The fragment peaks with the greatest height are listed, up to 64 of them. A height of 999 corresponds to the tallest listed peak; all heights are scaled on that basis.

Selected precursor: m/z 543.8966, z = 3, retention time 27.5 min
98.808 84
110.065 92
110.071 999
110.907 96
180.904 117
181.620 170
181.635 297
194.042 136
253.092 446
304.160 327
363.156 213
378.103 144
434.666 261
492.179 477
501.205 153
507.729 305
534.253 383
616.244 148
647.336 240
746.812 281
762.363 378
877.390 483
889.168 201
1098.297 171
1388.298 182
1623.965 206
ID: HDFESHDDITEER
Estimated probability: 99%
Modified residues: none
Formula: C67H96N20O28
Theoretical neutral mass: 1628.6703 Da
Precursor error: -1.4 ppm
Matched intensity: 68%
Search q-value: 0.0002
Neutral mass: 1628.668 Da
Cleavage: one end was not made by the enzyme
Stretches of unproven order: F3-S5, T10-E11, E12-R13
Ion assignments:
Imm-H: 110.071
b2: 253.092
y2: 304.160
b7^2: 434.666
b8^2: 492.179
y8^2: 507.729
y4: 534.253
b5: 616.244
y5: 647.336
y12^2: 746.812
y6: 762.363
y7: 877.390

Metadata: Material from Arabidopsis thaliana was analysed. Sample conditions: genotype: DCS2 overexpression (YFP tag); treatment: immunoprecipitation bait DCS2 (YFP tag). Digest: trypsin. For these measurements the instrument was Orbitrap Fusion and fragmentation was done by HCD.